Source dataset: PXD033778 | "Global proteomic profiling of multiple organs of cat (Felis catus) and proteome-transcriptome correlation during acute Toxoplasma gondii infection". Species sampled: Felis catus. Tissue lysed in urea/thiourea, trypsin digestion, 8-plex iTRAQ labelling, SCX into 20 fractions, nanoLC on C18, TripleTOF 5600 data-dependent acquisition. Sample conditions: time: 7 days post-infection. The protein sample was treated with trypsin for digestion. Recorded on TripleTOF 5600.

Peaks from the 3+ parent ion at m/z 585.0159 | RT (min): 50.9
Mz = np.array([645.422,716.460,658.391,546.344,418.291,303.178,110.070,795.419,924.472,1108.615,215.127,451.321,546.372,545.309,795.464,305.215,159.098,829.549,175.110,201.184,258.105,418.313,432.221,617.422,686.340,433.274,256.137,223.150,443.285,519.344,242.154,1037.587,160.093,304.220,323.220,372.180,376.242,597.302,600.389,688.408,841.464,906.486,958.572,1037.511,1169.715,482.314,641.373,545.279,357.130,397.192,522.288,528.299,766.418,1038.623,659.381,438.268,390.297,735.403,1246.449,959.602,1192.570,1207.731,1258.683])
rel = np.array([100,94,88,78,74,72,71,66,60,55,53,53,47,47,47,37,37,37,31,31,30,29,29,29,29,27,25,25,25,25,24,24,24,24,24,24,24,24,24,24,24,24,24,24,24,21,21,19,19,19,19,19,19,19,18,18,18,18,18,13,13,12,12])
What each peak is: 645.422 [b3]; 716.460 [b4]; 658.391 [y5]; 418.291 [b1]; 303.178 [y2]; 110.070 [Imm-H]; 924.472 [y7]; 1108.615 [y9]; 545.309 [y4]; 305.215 [tag ion]; 829.549 [b5]; 432.221 [y3]; 617.422 [a3]; 1037.587 [y8]; 906.486 [y7-H2O]; 958.572 [b6]; 641.373 [y5-NH3]; 390.297 [a1]
Peptide call: (itraq8)-LQVALEHILEQR
Reliability: high, 99%
Other contenders: none
Modified residues: an iTRAQ 8-plex tag on the N-terminus; Elemental formula: C71[13C]7H133N22[15N]O22; Calculated mass: 1752.0201 Da; Mass error: +3.3 ppm; Explained intensity: 43%; Bond coverage: 9 of 11; Source protein: UDENN domain-containing protein (DENND2A, A0ABI7YMJ5); Protein's organism: Felis catus; Precursor neutral mass: 1752.026 Da